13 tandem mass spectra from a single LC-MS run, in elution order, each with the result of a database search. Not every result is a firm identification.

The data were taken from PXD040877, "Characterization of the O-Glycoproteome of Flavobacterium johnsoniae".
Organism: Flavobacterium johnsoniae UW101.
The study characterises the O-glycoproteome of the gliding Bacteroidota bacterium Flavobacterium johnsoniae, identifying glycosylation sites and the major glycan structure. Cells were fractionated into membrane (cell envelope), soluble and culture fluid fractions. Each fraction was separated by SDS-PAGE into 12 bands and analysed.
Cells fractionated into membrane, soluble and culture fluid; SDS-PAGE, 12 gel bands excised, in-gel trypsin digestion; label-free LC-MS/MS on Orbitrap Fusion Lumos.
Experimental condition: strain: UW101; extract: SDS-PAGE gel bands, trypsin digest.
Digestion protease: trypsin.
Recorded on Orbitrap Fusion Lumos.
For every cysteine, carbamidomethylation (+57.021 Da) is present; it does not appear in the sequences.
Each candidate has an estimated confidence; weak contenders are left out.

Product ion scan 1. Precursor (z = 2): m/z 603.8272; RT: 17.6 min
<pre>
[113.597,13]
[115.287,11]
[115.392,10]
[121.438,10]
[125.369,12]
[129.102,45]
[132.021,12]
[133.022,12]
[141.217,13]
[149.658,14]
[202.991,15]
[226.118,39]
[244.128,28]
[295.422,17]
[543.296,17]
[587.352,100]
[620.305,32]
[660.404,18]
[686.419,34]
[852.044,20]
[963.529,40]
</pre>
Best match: DKNYVPTNKK (good, 90%)
Modifications: none
Chemical formula: C53H87N15O17
Share of listed intensity explained: 62%
Backbone bonds with an ion: 3 of 9
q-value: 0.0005
Ions assigned: 587.352: y5 | 686.419: y6 | 963.529: y8 | 244.128: b2 | 620.305: b5 | 129.102: y1-H2O | 226.118: b2-H2O

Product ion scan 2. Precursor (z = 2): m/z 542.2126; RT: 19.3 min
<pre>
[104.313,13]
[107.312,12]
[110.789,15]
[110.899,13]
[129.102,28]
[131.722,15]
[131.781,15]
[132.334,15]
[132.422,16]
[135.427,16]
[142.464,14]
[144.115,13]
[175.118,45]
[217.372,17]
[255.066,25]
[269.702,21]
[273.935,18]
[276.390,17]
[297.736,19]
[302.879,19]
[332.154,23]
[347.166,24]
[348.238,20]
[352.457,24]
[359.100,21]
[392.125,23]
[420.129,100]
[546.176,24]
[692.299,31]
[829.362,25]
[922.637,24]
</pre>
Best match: no peptide assigned

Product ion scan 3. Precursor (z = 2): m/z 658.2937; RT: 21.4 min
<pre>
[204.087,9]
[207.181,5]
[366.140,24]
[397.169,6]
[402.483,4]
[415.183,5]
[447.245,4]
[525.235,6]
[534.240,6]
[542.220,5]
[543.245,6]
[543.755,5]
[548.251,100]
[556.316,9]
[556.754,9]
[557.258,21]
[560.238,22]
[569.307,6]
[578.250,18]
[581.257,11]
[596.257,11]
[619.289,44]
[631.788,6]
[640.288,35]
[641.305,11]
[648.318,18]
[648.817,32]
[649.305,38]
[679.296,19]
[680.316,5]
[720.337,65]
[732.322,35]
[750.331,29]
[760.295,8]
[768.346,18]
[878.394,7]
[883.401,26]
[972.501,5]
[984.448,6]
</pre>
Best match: ETTTYTAPEM(ox)R (firm, 99%)
Modifications: oxidation on M10
Chemical formula: C54H86N14O22S
Share of listed intensity explained: 49%
Backbone bonds with an ion: 5 of 10
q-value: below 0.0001
Ions assigned: 548.251: y4 | 619.289: y5 | 720.337: y6 | 883.401: y7 | 984.448: y8 | 596.257: b5 | 768.346: b7 | 415.183: b4-H2O | 578.250: b5-H2O | 679.296: b6-H2O | 750.331: b7-H2O

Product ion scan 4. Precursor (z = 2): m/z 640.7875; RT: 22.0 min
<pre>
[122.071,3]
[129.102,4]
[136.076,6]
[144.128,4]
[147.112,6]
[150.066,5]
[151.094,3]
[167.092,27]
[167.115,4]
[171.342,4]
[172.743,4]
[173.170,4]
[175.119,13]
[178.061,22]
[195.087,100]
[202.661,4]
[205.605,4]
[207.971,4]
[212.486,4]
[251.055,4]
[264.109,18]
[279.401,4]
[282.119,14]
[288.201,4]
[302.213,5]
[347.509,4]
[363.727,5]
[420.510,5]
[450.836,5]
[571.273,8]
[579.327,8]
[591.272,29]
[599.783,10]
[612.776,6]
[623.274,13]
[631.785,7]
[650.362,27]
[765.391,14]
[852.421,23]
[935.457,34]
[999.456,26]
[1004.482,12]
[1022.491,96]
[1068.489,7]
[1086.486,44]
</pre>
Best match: GHSM(ox)SDAQLYR (firm, 99%)
Modifications: oxidation on M4
Chemical formula: C52H81N17O19S
Share of listed intensity explained: 69%
Backbone bonds with an ion: 7 of 10
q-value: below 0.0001
Ions assigned: 175.119: y1 | 579.327: y4 | 650.362: y5 | 765.391: y6 | 852.421: y7 | 999.456: y8 | 1086.486: y9 | 195.087: b2 | 282.119: b3 | 935.457: y8-CH4SO | 1022.491: y9-CH4SO | 264.109: b3-H2O | 167.092: a2 | 631.785: precursor-H2O²⁺ | 136.076: imm. Y

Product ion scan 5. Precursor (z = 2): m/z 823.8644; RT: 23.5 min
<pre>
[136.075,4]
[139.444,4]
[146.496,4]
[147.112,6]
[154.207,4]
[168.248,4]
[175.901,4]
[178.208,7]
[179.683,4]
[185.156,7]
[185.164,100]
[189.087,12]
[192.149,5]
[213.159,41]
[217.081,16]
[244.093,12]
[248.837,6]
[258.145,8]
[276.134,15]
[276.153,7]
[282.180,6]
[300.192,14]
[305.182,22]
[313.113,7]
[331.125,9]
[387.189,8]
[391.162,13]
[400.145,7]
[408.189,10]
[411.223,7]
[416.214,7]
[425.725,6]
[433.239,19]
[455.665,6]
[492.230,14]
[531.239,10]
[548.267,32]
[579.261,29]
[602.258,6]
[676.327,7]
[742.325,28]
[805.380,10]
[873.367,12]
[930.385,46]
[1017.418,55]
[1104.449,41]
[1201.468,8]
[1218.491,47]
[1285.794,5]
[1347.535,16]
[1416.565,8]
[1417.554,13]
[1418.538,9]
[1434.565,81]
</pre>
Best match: VISENSSGMYSSEEK (firm, 99%)
Modifications: none
Chemical formula: C67H107N17O29S
Share of listed intensity explained: 72%
Backbone bonds with an ion: 12 of 14
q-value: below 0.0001
Ions assigned: 147.112: y1 | 276.153: y2 | 492.230: y4 | 579.261: y5 | 742.325: y6 | 873.367: y7 | 930.385: y8 | 1017.418: y9 | 1104.449: y10 | 1218.491: y11 | 1347.535: y12 | 1434.565: y13 | 213.159: b2 | 300.192: b3 | 258.145: y2-H2O | 387.189: y3-H2O | 1201.468: y11-NH3 | 1416.565: y13-H2O | 282.180: b3-H2O | 411.223: b4-H2O | 185.164: a2 | 189.087: SE-CO internal | 217.081: SE internal | 244.093: EN internal | 313.113: SEN-H2O internal | 331.125: SEN internal | 136.075: imm. Y

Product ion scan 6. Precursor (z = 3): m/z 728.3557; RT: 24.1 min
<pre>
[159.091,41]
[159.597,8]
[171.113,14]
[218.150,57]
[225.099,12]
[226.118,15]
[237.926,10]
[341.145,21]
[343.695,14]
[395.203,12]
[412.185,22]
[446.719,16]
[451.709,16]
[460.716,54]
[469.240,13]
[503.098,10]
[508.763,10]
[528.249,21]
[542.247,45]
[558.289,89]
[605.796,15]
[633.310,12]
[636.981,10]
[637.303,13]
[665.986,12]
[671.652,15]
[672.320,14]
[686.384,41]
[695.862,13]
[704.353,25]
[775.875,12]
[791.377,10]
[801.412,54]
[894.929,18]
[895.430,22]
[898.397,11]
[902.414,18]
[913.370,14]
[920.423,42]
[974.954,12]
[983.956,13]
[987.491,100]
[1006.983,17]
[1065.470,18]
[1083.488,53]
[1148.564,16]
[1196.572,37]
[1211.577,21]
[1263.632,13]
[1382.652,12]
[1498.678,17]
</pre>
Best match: AVSHTHASEYLWDKPQDAK (firm, 99%)
Modifications: none
Chemical formula: C97H143N27O31
Share of listed intensity explained: 80%
Backbone bonds with an ion: 12 of 18
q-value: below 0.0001
Ions assigned: 218.150: y2 | 558.289: y5 | 686.384: y6 | 343.695: y6²⁺ | 801.412: y7 | 987.491: y8 | 1263.632: y10 | 775.875: y13²⁺ | 894.929: y15²⁺ | 1006.983: y17²⁺ | 671.652: y17³⁺ | 171.113: b2 | 395.203: b4 | 633.310: b6 | 704.353: b7 | 791.377: b8 | 920.423: b9 | 460.716: b9²⁺ | 1083.488: b10 | 542.247: b10²⁺ | 1196.572: b11 | 1382.652: b12 | 902.414: b9-H2O | 451.709: b9-H2O²⁺ | 1065.470: b10-H2O | 974.954: b17-NH3²⁺ | 225.099: SH internal | 226.118: PQ internal | 341.145: PQD internal | 412.185: PQDA internal | 469.240: DKPQ internal | 159.091: imm. W | 895.430: y15²⁺ isotope

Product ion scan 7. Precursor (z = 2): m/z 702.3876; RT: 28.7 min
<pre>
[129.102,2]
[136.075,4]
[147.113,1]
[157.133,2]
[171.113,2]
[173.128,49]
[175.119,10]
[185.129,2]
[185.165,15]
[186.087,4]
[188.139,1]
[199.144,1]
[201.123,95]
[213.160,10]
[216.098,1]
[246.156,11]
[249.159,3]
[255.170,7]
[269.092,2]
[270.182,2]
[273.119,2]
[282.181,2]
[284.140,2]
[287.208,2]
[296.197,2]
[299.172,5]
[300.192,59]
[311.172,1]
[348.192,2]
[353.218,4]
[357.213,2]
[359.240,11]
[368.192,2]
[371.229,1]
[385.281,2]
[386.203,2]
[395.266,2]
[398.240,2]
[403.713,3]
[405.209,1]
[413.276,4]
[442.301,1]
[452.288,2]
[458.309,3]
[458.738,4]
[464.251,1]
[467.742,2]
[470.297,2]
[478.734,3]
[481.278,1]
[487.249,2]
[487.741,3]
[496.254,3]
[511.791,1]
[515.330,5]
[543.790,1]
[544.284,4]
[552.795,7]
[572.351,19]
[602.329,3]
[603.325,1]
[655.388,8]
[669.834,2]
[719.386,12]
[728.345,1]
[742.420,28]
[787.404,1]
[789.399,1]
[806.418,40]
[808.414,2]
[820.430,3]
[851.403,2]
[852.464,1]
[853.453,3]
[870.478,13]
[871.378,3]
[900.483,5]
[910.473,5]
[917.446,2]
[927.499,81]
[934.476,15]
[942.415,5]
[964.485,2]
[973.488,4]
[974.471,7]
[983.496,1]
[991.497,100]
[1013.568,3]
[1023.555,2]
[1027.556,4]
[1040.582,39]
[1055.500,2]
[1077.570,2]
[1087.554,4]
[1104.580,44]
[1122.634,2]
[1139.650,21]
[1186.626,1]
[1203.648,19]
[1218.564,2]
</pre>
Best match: TVVLGQSM(ox)GGVIAR (firm, 99%)
Modifications: oxidation on M8
Chemical formula: C59H106N18O19S
Share of listed intensity explained: 88%
Backbone bonds with an ion: 12 of 13
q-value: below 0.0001
Ions assigned: 175.119: y1 | 246.156: y2 | 359.240: y3 | 458.309: y4 | 515.330: y5 | 572.351: y6 | 719.386: y7 | 806.418: y8 | 403.713: y8²⁺ | 934.476: y9 | 467.742: y9²⁺ | 991.497: y10 | 496.254: y10²⁺ | 1104.580: y11 | 552.795: y11²⁺ | 1203.648: y12 | 602.329: y12²⁺ | 201.123: b2 | 300.192: b3 | 413.276: b4 | 470.297: b5 | 655.388: y7-CH4SO | 742.420: y8-CH4SO | 789.399: y8-NH3 | 870.478: y9-CH4SO | 917.446: y9-NH3 | 458.738: y9-H2O²⁺ | 927.499: y10-CH4SO | 973.488: y10-H2O | 974.471: y10-NH3 | 464.251: y10-CH4SO²⁺ | 487.249: y10-H2O²⁺ | 487.741: y10-NH3²⁺ | 1040.582: y11-CH4SO | 1087.554: y11-NH3 | 543.790: y11-H2O²⁺ | 544.284: y11-NH3²⁺ | 1139.650: y12-CH4SO | 1186.626: y12-NH3 | 282.181: b3-H2O | 395.266: b4-H2O | 452.288: b5-H2O | 173.128: a2 | 385.281: a4 | 442.301: a5 | 171.113: LG internal | 185.165: VL-CO internal | 186.087: GQ internal | 199.144: VV internal | 213.160: VL internal | 216.098: QS internal | 270.182: VLG internal | 273.119: GQS internal | 299.172: LGQ internal | 386.203: LGQS internal | 398.240: VLGQ internal
Another precursor seems to contribute: AIYIATSDYNSGK, 2+, precursor 701.85. Ions: 147.113: y1 | 185.129: b2 | 348.192: b3 | 405.209: y4 | 871.378: y8 | 942.415: y9 | 1055.500: y10 | 1218.564: y11

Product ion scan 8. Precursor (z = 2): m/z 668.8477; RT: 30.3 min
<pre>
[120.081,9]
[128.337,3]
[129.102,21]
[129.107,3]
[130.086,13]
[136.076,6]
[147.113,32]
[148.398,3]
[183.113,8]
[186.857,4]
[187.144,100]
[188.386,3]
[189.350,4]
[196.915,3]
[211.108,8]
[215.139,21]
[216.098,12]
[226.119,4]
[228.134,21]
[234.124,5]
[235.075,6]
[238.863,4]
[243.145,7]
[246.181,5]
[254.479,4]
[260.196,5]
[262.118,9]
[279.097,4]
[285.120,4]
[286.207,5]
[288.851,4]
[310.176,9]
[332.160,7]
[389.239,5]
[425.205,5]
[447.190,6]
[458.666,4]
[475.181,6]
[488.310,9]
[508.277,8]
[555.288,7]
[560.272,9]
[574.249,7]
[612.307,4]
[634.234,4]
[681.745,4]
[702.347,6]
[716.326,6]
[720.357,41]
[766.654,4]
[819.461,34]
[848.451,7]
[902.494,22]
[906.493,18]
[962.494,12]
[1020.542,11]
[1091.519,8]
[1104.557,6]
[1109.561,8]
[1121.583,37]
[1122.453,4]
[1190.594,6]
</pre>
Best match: LNFNKPDDFVK (firm, 99%)
Modifications: none
Chemical formula: C62H93N15O18
Share of listed intensity explained: 34%
Backbone bonds with an ion: 8 of 10
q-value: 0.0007
Ions assigned: 147.113: y1 | 246.181: y2 | 508.277: y4 | 720.357: y6 | 848.451: y7 | 962.494: y8 | 1109.561: y9 | 555.288: y9²⁺ | 612.307: y10²⁺ | 228.134: b2 | 1091.519: b9 | 1190.594: b10 | 129.102: y1-H2O | 130.086: y1-NH3 | 702.347: y6-H2O | 211.108: b2-NH3 | 475.181: PDDF internal | 574.249: PDDFV internal | 120.081: imm. F

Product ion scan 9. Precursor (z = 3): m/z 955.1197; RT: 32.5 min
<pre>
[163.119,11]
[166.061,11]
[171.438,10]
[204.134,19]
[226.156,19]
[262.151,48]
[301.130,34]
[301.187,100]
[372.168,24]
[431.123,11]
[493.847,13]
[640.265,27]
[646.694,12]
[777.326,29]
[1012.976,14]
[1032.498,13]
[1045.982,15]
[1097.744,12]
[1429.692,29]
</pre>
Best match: YHAMHHPFTSPKPEDMALLETEPGK (good, 90%)
Modifications: none
Chemical formula: C128H191N33O38S2
Share of listed intensity explained: 66%
Backbone bonds with an ion: 8 of 24
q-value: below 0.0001
Ions assigned: 204.134: y2 | 301.187: y3 | 1429.692: y13 | 301.130: b2 | 372.168: b3 | 640.265: b5 | 777.326: b6 | 1045.982: b18²⁺ | 226.156: PK internal

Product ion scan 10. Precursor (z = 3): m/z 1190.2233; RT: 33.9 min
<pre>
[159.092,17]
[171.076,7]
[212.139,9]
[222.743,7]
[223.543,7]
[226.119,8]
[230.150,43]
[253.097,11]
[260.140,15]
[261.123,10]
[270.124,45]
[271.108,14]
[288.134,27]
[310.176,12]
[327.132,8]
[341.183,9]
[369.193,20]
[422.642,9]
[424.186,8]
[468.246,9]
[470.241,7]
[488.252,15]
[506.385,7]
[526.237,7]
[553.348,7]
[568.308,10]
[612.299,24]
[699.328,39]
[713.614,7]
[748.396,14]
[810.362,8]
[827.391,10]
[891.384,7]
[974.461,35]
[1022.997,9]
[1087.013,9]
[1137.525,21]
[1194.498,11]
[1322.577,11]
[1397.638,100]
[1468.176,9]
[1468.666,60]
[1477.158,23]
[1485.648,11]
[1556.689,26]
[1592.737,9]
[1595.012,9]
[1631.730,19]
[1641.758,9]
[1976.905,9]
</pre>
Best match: WTVTKPDNVSSQYSTDKYAPYYFQSGSGTYK (good, 90%)
Modifications: none
Chemical formula: C163H230N38O53
Share of listed intensity explained: 72%
Backbone bonds with an ion: 13 of 30
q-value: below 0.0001
Ions assigned: 310.176: y2 | 468.246: y4 | 612.299: y6 | 699.328: y7 | 827.391: y8 | 974.461: y9 | 1137.525: y10 | 1397.638: y12 | 1468.666: y13 | 1631.730: y14 | 1477.158: y26²⁺ | 288.134: b2 | 488.252: b4 | 810.362: y8-NH3 | 1468.176: y26-H2O²⁺ | 270.124: b2-H2O | 369.193: b3-H2O | 470.241: b4-H2O | 260.140: a2 | 212.139: TK-H2O internal | 230.150: TK internal | 261.123: PY internal | 327.132: YY internal | 341.183: KPD internal | 424.186: PYY internal | 159.092: imm. W

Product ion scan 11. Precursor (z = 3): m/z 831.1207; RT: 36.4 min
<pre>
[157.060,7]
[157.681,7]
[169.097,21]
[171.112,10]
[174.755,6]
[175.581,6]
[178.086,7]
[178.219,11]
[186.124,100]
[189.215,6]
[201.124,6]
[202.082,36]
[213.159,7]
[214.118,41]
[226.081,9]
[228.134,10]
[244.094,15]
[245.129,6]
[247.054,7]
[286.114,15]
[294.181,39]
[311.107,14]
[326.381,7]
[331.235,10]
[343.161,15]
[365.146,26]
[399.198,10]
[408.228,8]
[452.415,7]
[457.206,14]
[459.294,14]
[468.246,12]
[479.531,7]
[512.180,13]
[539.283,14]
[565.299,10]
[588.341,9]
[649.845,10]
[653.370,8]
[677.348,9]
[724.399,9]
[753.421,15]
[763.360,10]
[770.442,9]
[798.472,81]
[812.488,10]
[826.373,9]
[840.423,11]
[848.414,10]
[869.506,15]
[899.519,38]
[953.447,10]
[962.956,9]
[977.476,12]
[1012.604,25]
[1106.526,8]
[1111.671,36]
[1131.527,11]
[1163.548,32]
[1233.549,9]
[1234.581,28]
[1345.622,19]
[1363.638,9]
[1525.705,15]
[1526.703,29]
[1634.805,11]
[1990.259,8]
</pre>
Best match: SNYM(ox)VGLKEDKVVLTPLEQAIK (good, 90%)
Modifications: oxidation on M4
Chemical formula: C111H187N27O35S
Share of listed intensity explained: 29%
Backbone bonds with an ion: 10 of 21
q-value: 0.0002
Ions assigned: 331.235: y3 | 459.294: y4 | 588.341: y5 | 798.472: y7 | 899.519: y8 | 1012.604: y9 | 1111.671: y10 | 202.082: b2 | 365.146: b3 | 512.180: b4 | 468.246: PLEQ internal | 539.283: PLEQA internal
Another precursor seems to contribute: NVENINNGLYQAGEHFQGVDFK, 3+, precursor 831.73. Ions: 214.118: b2 | 294.181: y2 | 343.161: b3 | 457.206: b4 | 565.299: y5 | 840.423: y7 | 1106.526: y9 | 1163.548: y10 | 1234.581: y11 | 1525.705: y13

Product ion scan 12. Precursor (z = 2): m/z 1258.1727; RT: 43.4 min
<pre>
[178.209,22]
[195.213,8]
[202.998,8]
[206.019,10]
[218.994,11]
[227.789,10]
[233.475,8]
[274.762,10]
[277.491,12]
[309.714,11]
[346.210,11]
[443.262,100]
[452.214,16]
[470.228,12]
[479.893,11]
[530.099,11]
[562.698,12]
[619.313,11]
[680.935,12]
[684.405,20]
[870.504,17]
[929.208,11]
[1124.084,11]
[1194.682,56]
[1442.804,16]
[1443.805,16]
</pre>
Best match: ISEATVSGNTITFPNISVAGIPAGAK (tentative, 60%)
Ions assigned: 346.210: y4 | 443.262: y5 | 684.405: y8 | 870.504: y10 | 1194.682: y13 | 1442.804: y15 | 1443.805: y15 isotope

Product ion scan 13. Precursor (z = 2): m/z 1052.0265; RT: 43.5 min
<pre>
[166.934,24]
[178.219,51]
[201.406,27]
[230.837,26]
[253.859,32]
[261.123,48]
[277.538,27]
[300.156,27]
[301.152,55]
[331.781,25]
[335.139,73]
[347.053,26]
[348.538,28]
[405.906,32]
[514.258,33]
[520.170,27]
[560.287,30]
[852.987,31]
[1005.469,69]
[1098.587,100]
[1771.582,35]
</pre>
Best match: not identified